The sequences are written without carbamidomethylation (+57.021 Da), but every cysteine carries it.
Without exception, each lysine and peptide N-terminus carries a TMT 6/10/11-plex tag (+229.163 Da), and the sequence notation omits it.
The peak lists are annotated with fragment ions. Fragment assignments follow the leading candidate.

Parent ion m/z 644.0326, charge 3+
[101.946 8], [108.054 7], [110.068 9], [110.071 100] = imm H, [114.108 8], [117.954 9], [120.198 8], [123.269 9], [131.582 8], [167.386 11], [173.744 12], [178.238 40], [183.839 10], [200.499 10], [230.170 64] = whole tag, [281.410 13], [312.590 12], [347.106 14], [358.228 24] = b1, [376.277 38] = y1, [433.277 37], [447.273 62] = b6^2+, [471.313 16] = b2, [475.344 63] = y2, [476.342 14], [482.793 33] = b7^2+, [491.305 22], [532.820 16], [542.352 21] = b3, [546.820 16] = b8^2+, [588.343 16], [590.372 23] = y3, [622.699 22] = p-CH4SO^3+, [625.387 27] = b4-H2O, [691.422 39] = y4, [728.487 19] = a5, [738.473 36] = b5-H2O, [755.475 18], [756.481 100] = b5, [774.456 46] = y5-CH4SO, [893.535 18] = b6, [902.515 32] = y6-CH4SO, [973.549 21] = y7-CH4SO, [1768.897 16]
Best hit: QIATLHAQM(+15.99)TDVK - 99%
Mods: oxidation on M9 | Elemental formula: C78[13C]8H146N20[15N]2O25S | Intensity explained: 71% | Organism: Felis catus | Precursor neutral mass: 1929.076 Da | Residues whose order the peaks leave open: T4-L5

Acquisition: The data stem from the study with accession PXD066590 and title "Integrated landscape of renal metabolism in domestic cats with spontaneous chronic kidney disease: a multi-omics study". In terms of species, the sample is from Felis catus. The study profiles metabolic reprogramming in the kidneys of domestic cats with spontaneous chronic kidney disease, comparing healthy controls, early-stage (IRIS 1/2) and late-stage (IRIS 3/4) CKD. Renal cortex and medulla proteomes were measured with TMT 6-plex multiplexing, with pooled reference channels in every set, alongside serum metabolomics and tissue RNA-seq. Experimental condition: material: kidney medulla. The protein sample was treated with trypsin for digestion. The experiment used Orbitrap Fusion Lumos as its mass spectrometer.